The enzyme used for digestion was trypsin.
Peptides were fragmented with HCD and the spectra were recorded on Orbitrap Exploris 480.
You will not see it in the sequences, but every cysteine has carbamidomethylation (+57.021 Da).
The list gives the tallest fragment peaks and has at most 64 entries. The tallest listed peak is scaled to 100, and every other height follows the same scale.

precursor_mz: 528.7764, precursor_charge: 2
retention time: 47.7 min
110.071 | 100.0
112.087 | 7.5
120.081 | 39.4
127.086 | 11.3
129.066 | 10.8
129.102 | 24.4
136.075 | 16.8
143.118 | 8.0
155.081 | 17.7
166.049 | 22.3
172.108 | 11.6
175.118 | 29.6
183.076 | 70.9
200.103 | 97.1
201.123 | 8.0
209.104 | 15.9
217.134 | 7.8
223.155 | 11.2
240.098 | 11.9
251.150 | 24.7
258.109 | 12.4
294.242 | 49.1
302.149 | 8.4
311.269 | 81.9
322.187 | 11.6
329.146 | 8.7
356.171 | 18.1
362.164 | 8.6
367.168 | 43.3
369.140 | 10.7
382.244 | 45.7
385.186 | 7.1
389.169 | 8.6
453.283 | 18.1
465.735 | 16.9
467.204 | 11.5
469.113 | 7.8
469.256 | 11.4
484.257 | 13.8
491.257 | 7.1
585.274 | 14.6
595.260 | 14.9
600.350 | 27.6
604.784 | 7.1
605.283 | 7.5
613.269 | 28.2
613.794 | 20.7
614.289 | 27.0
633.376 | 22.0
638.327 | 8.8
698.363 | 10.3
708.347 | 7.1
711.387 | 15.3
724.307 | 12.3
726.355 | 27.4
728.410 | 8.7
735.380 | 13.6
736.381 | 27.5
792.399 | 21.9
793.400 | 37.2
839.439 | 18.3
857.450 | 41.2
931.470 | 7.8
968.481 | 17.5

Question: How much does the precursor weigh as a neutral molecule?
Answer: 1055.538 Da, where the mass equals 2 times (m/z − 1.00728).

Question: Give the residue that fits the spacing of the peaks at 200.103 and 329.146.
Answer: The observed gap, 129.043, agrees with the residue mass of glutamate (E), 129.043.

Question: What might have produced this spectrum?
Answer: AQEQFAHLL
Estimated confidence: very strong, 99%

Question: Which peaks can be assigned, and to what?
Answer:
382.24: y(3) +HLL
453.28: y(4) +A
600.35: y(5) +F
728.41: y(6) +Q
857.45: y(7) +E
200.10: b(2) +AQ
329.15: b(3) +E
711.39: y(6)-NH3
839.44: y(7)-H2O
968.48: y(8)-NH3
484.26: y(8)-H2O++
183.08: b(2)-NH3
172.11: a(2)
322.19: internal-AHL
356.17: internal-FAH
469.26: internal-FAHL
110.07: imm(H)
120.08: imm(F)